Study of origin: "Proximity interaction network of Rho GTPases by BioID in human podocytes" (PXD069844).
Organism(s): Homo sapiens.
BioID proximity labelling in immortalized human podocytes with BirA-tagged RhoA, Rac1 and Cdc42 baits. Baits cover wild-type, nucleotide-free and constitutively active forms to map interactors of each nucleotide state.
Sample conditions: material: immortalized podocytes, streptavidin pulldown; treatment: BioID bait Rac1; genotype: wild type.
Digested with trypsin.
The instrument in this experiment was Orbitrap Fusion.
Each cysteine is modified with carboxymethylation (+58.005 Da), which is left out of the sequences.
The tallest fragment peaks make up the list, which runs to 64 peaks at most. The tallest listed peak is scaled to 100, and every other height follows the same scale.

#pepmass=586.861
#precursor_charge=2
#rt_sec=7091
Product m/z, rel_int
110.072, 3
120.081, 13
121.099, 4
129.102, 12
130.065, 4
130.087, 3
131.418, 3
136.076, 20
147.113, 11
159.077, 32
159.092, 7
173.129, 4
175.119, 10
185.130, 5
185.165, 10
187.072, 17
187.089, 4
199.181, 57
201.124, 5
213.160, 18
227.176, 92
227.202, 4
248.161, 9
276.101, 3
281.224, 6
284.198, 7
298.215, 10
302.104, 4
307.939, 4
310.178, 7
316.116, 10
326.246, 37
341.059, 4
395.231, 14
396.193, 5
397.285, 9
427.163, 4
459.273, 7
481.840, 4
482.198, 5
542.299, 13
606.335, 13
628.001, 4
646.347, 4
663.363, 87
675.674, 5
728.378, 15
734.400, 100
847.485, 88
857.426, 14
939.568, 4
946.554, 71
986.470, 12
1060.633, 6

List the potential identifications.
ILVLAGFGNLR
How sure: 99%

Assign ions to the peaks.
ion	m/z
y_7	734.400
b_2	227.176
y_8	847.485
y_6	663.363
y_9	946.554
a_2	199.181
b_3	326.246
int. LV	213.160
y_5	606.335
immonium F	120.081
int. LV-CO	185.165
y_1	175.119
int. LVLA	397.285
y_4	459.273
int. VLA	284.198
int. LA	185.130

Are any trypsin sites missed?
None present.

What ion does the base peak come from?
The peak at m/z 734.400 comes from y_7, that is, the last 7 residues (AGFGNLR), charge 1+.

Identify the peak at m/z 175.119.
m/z 175.119 is identified as y_1, representing the last residue (R), charge 1+.